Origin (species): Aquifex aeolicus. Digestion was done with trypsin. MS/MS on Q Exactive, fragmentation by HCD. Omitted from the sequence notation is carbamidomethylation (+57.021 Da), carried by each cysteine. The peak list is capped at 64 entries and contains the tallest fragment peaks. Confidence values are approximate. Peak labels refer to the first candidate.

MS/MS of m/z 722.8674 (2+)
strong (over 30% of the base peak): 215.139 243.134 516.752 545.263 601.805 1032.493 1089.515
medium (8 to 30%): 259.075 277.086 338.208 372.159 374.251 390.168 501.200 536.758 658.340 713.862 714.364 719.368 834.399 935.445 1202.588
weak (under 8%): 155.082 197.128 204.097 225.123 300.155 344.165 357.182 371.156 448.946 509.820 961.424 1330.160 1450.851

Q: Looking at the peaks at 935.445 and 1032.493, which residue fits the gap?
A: The distance between the peaks is 97.048, which fits the residue mass of proline (P), 97.053.

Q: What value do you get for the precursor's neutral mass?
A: Taking the proton mass 1.00728 off the m/z and then multiplying by 2 gives 1443.720 Da.

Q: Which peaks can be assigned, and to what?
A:
374.251	y3+
719.368	y6+
834.399	y7+
935.445	y8+
1032.493	y9+
516.752	y9++
1089.515	y10+
545.263	y10++
1202.588	y11+
601.805	y11++
658.340	y12++
243.134	b2+
225.123	b2-H2O+
338.208	b3-H2O+
215.139	a2+
713.862	precursor-H2O++
714.364	precursor-NH3++
155.082	internal-GP
371.156	internal-GPTD

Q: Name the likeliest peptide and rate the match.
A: EIIGPTDSEEARK, 99%

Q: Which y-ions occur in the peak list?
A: y3, y6, y7, y8, y9, y10, y11 and y12.